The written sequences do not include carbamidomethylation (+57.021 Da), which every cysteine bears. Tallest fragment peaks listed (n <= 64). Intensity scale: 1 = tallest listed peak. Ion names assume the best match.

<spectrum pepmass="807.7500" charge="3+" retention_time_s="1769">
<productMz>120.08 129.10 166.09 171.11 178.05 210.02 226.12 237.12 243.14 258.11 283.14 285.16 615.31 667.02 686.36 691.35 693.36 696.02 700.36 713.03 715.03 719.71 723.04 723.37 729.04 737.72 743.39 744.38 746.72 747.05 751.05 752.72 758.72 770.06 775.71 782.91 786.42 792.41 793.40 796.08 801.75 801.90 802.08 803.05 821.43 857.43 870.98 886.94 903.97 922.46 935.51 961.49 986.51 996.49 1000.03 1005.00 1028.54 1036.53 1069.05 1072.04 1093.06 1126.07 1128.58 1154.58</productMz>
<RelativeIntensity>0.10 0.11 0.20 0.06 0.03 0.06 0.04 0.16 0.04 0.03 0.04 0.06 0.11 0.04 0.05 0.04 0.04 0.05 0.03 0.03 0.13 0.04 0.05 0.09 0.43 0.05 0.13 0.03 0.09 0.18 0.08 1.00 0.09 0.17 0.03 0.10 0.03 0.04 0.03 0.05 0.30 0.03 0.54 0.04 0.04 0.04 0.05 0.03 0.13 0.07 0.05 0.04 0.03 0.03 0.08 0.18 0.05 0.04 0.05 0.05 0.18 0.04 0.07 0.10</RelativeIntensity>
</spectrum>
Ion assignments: y1 (166.09) | y2 (237.12) | y9 (1036.53) | y13²⁺ (782.91) | y15²⁺ (903.97) | y17²⁺ (1005.00) | y18²⁺ (1069.05) | y18³⁺ (713.03) | y19²⁺ (1126.07) | y19³⁺ (751.05) | y20²⁺ (1154.58) | y20³⁺ (770.06) | b2 (171.11) | b3 (285.16) | b6 (615.31) | b8 (857.43) | b12²⁺ (693.36) | b15²⁺ (870.98) | b16²⁺ (935.51) | b17²⁺ (1000.03) | b18²⁺ (1028.54) | b19²⁺ (1093.06) | b20²⁺ (1128.58) | y17-NH3²⁺ (996.49) | precursor-H2O³⁺ (801.75) | precursor-NH3³⁺ (802.08) | int. NK (243.14) | int. GEA (258.11) | imm. F (120.08)
Peptide: IGNKSDLESRREVKKEEGEAF (confidence 0.99)
Chemical formula: C102H169N31O37
Explained intensity: 48%
Cleavages seen: 13 of 20
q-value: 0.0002
Organism: Homo sapiens
Observed mass: 2420.228 Da
Order not shown by the fragments: S5-D6, L7-E8, S9-E12, V13-K15

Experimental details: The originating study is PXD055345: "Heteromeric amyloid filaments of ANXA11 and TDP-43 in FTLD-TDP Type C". Sample source (organism): Homo sapiens. Sample details: material: prefrontal cortex, sarkosyl-insoluble filament extract; clinical group: FTLD-TDP type C; extract: sarkosyl-insoluble, chymotrypsin digest; fraction: 1. Digested with chymotrypsin. Which instrument and fragmentation? Q Exactive Plus and HCD.